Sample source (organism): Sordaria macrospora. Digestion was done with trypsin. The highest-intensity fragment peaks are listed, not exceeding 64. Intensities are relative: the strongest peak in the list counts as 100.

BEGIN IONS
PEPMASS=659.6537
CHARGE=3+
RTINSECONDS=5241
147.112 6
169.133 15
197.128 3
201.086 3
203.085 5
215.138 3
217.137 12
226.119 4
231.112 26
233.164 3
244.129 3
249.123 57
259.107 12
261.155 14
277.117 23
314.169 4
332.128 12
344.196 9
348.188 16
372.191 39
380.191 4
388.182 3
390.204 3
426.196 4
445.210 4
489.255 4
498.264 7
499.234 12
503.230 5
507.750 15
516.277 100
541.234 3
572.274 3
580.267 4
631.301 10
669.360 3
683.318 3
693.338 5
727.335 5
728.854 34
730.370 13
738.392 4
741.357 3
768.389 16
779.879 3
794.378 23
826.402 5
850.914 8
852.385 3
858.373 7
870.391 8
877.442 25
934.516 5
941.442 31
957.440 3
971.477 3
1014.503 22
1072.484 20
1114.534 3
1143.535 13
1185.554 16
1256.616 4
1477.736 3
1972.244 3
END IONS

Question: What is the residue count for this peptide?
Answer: 17 amino acid residues.

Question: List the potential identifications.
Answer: EFLMAEIEHFVDPASNK
Conf.: 0.99

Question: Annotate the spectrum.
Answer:
147.112	y1
201.086	internal-AE
203.085	internal-MA
244.129	y2-NH3
249.123	a2
259.107	b2-H2O
261.155	y2
277.117	b2
314.169	internal-AEI
332.128	internal-MAE
348.188	y3
372.191	b3-H2O
380.191	internal-IEH
390.204	b3
445.210	internal-LMAE
498.264	y5-H2O
499.234	y9-NH3++
503.230	b4-H2O
507.750	y9++
516.277	y5
572.274	y10++
631.301	y6
693.338	y12++
728.854	y13++
730.370	y7
779.879	b13++
794.378	y14++
850.914	y15++
877.442	y8
1014.503	y9
1143.535	y10
1256.616	y11